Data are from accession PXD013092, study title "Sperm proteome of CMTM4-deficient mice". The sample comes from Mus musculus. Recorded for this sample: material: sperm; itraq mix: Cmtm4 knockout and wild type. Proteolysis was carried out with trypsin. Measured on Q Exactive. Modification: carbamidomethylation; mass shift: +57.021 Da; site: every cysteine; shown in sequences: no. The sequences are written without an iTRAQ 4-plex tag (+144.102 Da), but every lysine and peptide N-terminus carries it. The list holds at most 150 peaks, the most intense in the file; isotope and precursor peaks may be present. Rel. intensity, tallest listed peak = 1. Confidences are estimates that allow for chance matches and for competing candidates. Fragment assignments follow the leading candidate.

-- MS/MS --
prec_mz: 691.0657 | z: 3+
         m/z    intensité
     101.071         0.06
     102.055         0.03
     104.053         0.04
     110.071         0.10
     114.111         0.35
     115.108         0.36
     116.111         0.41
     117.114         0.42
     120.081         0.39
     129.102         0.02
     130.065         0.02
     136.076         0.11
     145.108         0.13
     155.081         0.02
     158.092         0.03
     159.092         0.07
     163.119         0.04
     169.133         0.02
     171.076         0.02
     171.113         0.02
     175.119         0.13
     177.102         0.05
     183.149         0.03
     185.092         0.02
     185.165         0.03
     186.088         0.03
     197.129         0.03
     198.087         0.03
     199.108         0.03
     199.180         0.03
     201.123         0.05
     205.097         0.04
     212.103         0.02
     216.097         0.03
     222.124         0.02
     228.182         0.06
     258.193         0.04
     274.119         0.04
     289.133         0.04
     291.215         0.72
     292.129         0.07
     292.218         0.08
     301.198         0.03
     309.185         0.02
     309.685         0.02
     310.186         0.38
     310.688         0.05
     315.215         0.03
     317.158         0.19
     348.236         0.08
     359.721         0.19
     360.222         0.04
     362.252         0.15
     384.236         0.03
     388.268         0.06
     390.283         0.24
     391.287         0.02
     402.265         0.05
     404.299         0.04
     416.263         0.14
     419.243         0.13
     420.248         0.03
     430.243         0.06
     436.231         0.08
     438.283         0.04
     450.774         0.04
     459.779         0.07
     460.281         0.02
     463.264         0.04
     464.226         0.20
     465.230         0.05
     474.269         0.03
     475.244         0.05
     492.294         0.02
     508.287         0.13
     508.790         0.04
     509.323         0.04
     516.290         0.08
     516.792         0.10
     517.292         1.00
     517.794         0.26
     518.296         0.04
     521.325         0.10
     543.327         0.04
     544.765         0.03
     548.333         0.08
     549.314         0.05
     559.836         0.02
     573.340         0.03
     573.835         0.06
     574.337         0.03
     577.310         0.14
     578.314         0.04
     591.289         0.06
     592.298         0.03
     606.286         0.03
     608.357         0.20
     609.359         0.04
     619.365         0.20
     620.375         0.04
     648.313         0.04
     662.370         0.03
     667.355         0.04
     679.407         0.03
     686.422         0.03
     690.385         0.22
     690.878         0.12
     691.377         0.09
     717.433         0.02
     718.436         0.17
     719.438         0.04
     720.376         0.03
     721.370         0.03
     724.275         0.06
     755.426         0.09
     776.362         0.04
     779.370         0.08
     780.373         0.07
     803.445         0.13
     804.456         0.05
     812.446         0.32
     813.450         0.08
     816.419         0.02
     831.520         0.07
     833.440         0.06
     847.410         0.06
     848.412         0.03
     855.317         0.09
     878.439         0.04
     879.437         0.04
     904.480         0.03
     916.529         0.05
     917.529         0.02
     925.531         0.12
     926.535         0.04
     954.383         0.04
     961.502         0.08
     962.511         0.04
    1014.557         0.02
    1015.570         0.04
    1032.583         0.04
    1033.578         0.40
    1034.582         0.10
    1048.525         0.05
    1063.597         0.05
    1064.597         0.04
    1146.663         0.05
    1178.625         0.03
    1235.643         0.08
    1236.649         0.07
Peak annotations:
| m/z | ion |
|---|---|
| 291.215 | y1 +K |
| 390.283 | y2 +V |
| 521.325 | y3 +M |
| 608.357 | y4 +S |
| 755.426 | y5 +F |
| 812.446 | y6 +G |
| 925.531 | y7 +I |
| 463.264 | y7^2+ |
| 619.365 | b3 +KSD |
| 310.186 | b3^2+ |
| 718.436 | b4 +V |
| 359.721 | b4^2+ |
| 831.520 | b5 +I |
| 416.263 | b5^2+ |
| 459.779 | b6^2+ +S |
| 1033.578 | b7 +D |
| 517.292 | b7^2+ |
| 1146.663 | b8 +I |
| 573.835 | b8^2+ |
| 450.774 | b6-H2O^2+ |
| 1015.570 | b7-H2O |
| 508.287 | b7-H2O^2+ |
| 171.113 | int(IG) |
| 177.102 | int(GF-CO) |
| 201.123 | int(IS) |
| 205.097 | int(GF) |
| 274.119 | int(GFS-H2O) |
| 292.129 | int(GFS) |
| 104.053 | imm. M |
| 120.081 | imm. F |
| 145.108 | cleaved tag |
| 114.111 | tag reporter |
| 115.108 | tag reporter |
| 116.111 | tag reporter |
| 117.114 | tag reporter |
| 292.218 | y1 isotope |
| 310.688 | b3^2+ isotope |
| 360.222 | b4^2+ isotope |
| 391.287 | y2 isotope |
| 460.281 | b6^2+ isotope |
| 508.790 | b7-H2O^2+ isotope |
| 517.794 | b7^2+ isotope |
| 518.296 | b7^2+ 2nd isotope |
| 574.337 | b8^2+ isotope |
| 609.359 | y4 isotope |
| 719.438 | b4 isotope |
| 813.450 | y6 isotope |
| 926.535 | y7 isotope |
| 1034.582 | b7 isotope |
Peptide: KSDVISDIIGFSMVK (99%)
Mods: only the fixed ones | Molecular formula: C85[13C]9H159N20[15N]3O26S | Mass error: -0.4 ppm | Share of listed intensity explained: 60% | Bond coverage: 12 of 14 | Species: Mus musculus